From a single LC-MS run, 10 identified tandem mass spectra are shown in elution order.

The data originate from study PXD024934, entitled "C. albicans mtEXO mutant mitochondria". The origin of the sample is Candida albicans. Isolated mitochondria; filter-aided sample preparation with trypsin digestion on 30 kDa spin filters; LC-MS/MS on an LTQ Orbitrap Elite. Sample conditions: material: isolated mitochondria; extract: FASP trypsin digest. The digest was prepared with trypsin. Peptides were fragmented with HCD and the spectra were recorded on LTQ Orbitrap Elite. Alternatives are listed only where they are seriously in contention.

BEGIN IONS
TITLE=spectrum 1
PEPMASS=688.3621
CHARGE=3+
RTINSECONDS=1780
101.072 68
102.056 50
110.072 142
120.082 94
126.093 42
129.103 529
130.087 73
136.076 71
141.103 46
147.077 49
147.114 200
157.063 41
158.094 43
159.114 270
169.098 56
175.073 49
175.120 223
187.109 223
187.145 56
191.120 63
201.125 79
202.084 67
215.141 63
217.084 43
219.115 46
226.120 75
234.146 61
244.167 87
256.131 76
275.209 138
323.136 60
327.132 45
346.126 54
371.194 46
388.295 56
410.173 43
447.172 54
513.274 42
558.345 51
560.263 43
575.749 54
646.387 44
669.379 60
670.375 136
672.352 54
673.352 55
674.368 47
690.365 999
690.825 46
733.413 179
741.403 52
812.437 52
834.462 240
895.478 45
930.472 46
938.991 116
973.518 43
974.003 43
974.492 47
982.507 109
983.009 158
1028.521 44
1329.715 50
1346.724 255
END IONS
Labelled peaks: 147.114 y1, 275.209 y2, 388.295 y3, 646.387 y5, 733.413 y6, 834.462 y7, 1346.724 y12, 895.478 y16^2, 938.991 y17^2, 982.507 y18^2, 187.109 b2, 129.103 y1-H2O, 130.087 y1-NH3, 930.472 y17-NH3^2, 169.098 b2-H2O, 256.131 b3-H2O, 159.114 a2, 346.126 int SEE, 447.172 int TSEE, 513.274 int PTSNL, 102.056 E immonium, 983.009 y18^2 M+1
Plausible peptides:
1) VSSSNNKPTSNLTSEEIKK, secure, 99%
Formula: C85H147N25O34 | Precursor neutral mass: 2062.064 Da | Residues the ladder does not order: S4-K7, P8-L12

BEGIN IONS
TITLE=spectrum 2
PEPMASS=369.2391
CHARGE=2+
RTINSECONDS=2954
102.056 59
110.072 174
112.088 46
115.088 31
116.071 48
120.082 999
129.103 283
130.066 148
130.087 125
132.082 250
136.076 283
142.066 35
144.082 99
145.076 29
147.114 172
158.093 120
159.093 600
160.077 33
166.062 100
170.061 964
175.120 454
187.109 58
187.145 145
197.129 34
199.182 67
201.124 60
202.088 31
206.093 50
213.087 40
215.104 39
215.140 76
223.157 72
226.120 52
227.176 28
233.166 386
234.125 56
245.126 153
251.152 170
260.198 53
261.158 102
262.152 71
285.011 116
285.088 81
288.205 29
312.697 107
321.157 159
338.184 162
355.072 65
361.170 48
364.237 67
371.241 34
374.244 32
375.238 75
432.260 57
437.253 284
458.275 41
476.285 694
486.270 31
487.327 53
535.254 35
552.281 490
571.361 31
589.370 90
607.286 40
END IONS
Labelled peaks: 147.114 y1, 374.244 y4, 487.327 y5, 312.697 y6^2, 251.152 b2, 364.237 b3, 129.103 y1-H2O, 130.087 y1-NH3, 201.124 y2-NH3, 223.157 a2, 110.072 H immonium
Plausible peptides:
1) IHLGVAK, probable, 90%
Formula: C34H60N10O8 | Precursor neutral mass: 736.464 Da | Residues the ladder does not order: G4-A6

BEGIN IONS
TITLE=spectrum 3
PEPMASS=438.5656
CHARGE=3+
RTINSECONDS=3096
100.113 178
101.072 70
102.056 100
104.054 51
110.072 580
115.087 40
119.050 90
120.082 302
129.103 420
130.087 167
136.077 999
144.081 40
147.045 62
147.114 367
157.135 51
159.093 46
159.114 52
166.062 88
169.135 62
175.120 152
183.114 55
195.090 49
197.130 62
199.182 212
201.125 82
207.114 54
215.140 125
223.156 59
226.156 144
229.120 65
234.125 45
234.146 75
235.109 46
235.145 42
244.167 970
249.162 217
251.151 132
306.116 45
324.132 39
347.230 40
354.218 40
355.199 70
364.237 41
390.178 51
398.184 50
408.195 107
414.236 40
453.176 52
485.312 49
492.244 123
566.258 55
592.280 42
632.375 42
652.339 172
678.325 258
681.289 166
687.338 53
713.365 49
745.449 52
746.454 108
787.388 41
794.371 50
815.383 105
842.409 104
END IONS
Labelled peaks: 147.114 y1, 244.167 y2, 787.388 y7, 713.365 b6, 842.409 b7, 129.103 y1-H2O, 130.087 y1-NH3, 226.156 y2-H2O, 249.162 a2, 195.090 int HG, 201.125 int ID-CO, 223.156 int IH-CO, 229.120 int ID, 251.151 int IH, 324.132 int HGE, 364.237 int IIH, 453.176 int HGEE, 102.056 E immonium, 110.072 H immonium, 136.077 Y immonium
Plausible peptides:
1) YIIHGEEIDPK, secure, 99%
Formula: C60H92N14O19 | Precursor neutral mass: 1312.675 Da | Residues the ladder does not order: Y1-H4, G5-E6, I8-D9

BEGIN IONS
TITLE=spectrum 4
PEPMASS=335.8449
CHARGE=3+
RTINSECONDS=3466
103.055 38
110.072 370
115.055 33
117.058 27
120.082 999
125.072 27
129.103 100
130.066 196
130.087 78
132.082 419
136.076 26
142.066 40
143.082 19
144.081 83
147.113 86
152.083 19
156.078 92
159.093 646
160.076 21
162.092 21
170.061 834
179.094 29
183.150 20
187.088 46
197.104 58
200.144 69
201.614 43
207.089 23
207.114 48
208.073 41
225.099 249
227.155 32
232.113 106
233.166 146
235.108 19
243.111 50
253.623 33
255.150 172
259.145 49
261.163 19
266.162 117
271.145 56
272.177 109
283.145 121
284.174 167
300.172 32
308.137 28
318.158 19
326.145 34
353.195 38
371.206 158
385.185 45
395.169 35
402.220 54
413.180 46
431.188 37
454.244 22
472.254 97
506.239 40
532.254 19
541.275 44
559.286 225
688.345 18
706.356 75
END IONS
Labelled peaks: 147.113 y1, 284.174 y2, 371.206 y3, 472.254 y4, 559.286 y5, 706.356 y6, 300.172 b2, 129.103 y1-H2O, 130.087 y1-NH3, 266.162 y2-H2O, 353.195 y3-H2O, 454.244 y4-H2O, 541.275 y5-H2O, 271.145 y5-H2O^2, 688.345 y6-H2O, 272.177 a2, 197.104 int SH-CO, 207.089 int SH-H2O, 207.114 int FS-CO, 225.099 int SH, 233.166 int LF-CO, 235.108 int FS, 261.163 int LF, 308.137 int TSH-H2O, 326.145 int TSH, 413.180 int STSH, 110.072 H immonium, 120.082 F immonium, 159.093 W immonium
Plausible peptides:
1) WLFSTSHK, secure, 99%
Formula: C48H68N12O12 | Precursor neutral mass: 1004.513 Da | Residues the ladder does not order: W1-L2

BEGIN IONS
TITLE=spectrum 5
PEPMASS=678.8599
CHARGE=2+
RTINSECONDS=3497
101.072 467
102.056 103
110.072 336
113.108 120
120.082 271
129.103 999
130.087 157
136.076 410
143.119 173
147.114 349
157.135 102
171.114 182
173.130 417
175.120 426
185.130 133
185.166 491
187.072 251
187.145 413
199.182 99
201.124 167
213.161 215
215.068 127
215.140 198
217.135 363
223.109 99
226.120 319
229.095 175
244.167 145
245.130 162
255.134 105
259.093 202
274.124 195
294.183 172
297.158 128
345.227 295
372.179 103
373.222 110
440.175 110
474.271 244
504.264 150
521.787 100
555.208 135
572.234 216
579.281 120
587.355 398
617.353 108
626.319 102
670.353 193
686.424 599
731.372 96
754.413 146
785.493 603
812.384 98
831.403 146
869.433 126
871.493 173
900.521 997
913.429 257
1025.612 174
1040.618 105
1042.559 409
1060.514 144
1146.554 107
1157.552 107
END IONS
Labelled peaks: 175.120 y1, 474.271 y4, 731.372 y6, 1042.559 y9, 521.787 y9^2, 754.413 b7, 297.158 b3-H2O, 670.353 precursor-NH3^2, 101.072 Q immonium, 102.056 E immonium
Plausible peptides:
1) VSQPTIQEDLAR, probable, 90%
Formula: C57H97N17O21 | Precursor neutral mass: 1355.705 Da | Residues the ladder does not order: V1-Q3, P4-I6, D9-A11
Probably mixed in: TVPFTADTYSQK [z=2] - 147.114 y1, 201.124 b2, 626.319 y5, 812.384 y7, 913.429 y8, 1157.552 y10

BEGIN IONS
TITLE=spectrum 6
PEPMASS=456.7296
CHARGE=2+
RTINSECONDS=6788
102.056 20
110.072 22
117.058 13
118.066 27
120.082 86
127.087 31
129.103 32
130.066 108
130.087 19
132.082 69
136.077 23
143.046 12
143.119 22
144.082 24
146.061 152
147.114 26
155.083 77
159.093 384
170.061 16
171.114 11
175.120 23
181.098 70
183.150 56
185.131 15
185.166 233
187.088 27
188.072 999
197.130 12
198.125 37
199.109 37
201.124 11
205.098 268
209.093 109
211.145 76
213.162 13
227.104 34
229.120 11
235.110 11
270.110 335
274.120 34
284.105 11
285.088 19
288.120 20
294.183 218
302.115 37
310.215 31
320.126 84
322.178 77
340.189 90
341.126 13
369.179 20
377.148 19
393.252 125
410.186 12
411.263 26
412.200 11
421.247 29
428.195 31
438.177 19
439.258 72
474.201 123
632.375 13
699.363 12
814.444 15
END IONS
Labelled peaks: 205.098 y1, 320.126 y2, 377.148 y3, 474.201 y4, 227.104 b2, 340.189 b3, 439.258 b4, 187.088 y1-H2O, 302.115 y2-H2O, 209.093 b2-H2O, 322.178 b3-H2O, 421.247 b4-H2O, 102.056 a1, 199.109 a2, 411.263 a4, 270.110 int PGD, 310.215 int PLV, 369.179 int VPGD, 159.093 W immonium
Plausible peptides:
1) EPLVPGDW, secure, 99%
Formula: C43H61N9O13 | Precursor neutral mass: 911.445 Da | Residues the ladder does not order: E1-P2

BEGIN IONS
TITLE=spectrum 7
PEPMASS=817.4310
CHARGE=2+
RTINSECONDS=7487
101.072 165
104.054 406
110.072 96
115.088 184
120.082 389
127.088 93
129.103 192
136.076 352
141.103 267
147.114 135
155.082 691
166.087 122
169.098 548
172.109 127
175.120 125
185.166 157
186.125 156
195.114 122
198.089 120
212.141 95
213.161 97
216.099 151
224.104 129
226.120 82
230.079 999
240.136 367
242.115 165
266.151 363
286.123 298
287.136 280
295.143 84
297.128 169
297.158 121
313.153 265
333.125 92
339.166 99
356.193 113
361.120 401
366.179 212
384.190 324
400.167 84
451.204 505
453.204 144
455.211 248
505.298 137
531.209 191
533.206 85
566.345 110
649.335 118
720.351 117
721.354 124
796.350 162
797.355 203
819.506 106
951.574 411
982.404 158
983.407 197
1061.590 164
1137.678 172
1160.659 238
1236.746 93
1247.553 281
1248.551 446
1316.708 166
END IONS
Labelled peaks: 147.114 y1, 505.298 y5, 1061.590 y10, 1160.659 y11, 230.079 b2, 361.120 b3, 129.103 y1-H2O, 333.125 a3, 104.054 M immonium
Plausible peptides:
1) DNMIVDTNLISSAIK, probable, 90%
Formula: C69H120N18O25S | Precursor neutral mass: 1632.847 Da | Residues the ladder does not order: D1-N2, D6-I10, S11-I14

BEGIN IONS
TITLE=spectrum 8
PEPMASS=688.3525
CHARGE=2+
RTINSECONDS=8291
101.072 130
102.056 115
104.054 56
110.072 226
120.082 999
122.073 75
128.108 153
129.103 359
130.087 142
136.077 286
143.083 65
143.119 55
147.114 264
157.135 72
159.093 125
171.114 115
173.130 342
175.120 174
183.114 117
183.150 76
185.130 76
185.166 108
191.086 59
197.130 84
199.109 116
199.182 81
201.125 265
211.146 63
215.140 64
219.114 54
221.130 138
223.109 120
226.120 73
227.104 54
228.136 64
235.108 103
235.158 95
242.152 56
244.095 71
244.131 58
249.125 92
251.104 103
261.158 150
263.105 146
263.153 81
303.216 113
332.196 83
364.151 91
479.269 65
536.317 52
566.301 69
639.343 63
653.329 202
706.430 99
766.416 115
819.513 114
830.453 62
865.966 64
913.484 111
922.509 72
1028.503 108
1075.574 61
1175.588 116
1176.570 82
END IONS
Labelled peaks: 147.114 y1, 261.158 y2, 332.196 y3, 479.269 y4, 566.301 y5, 653.329 y6, 766.416 y7, 913.484 y8, 1028.503 y9, 1175.588 y10, 201.125 b2, 129.103 y1-H2O, 130.087 y1-NH3, 244.131 y2-NH3, 183.114 b2-H2O, 173.130 a2, 364.151 int TFD, 120.082 F immonium
Plausible peptides:
1) VTFDFLSSFANK, secure, 99%
Formula: C65H94N14O19 | Precursor neutral mass: 1374.690 Da | Residues the ladder does not order: V1-T2

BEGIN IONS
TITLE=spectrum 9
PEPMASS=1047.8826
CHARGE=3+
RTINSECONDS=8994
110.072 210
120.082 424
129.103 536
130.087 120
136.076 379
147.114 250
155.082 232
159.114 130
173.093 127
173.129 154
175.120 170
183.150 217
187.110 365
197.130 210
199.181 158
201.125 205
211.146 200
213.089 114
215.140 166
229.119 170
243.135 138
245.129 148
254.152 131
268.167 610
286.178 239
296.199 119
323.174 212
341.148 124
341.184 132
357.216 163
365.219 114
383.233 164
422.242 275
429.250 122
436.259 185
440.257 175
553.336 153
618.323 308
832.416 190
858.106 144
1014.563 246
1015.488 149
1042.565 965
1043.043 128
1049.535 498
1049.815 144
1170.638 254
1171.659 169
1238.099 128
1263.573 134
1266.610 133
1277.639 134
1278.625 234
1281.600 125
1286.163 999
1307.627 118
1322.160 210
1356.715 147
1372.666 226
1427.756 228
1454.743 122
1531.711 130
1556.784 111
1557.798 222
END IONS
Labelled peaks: 175.120 y1, 618.323 y5, 832.416 y7, 1042.565 y9, 1170.638 y10, 1356.715 y11, 1427.756 y12, 1556.784 y13, 1286.163 y23^2, 187.110 b2, 286.178 b3, 245.129 y2-NH3, 1277.639 y23-NH3^2, 268.167 b3-H2O, 553.336 b6-H2O, 159.114 a2, 383.233 int ITAP, 120.082 F immonium
Plausible peptides:
1) VSVITAPGFGESINNVEAWKPIVDEINSR, probable, 90%
Formula: C140H221N37O45 | Precursor neutral mass: 3140.626 Da | Residues the ladder does not order: V1-S2, I4-A6, P7-V16, P21-I22, V23-D24, E25-S28

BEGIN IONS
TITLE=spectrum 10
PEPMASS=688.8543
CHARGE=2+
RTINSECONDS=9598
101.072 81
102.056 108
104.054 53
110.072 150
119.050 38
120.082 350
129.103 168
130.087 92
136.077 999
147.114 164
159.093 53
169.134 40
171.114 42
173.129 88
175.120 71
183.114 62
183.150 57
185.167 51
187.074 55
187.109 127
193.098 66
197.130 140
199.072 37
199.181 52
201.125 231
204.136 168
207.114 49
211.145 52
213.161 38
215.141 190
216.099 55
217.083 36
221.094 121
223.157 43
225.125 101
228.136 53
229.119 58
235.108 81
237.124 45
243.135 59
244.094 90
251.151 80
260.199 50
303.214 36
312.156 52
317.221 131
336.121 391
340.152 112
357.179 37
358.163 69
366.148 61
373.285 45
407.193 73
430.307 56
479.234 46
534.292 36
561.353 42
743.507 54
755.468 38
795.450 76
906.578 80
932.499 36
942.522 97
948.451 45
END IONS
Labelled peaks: 147.114 y1, 204.136 y2, 317.221 y3, 430.307 y4, 561.353 y5, 795.450 y7, 942.522 y8, 221.094 b2, 336.121 b3, 129.103 y1-H2O, 130.087 y1-NH3, 187.109 y2-NH3, 193.098 a2, 171.114 int LG, 207.114 int FS-CO, 235.108 int FS, 366.148 int SFM, 479.234 int SFML, 104.054 M immonium, 120.082 F immonium, 136.077 Y immonium
Plausible peptides:
1) YGDVFSFMLLGK, secure, 99%
Formula: C66H97N13O17S | Precursor neutral mass: 1375.694 Da | Residues the ladder does not order: Y1-G2, S6-F7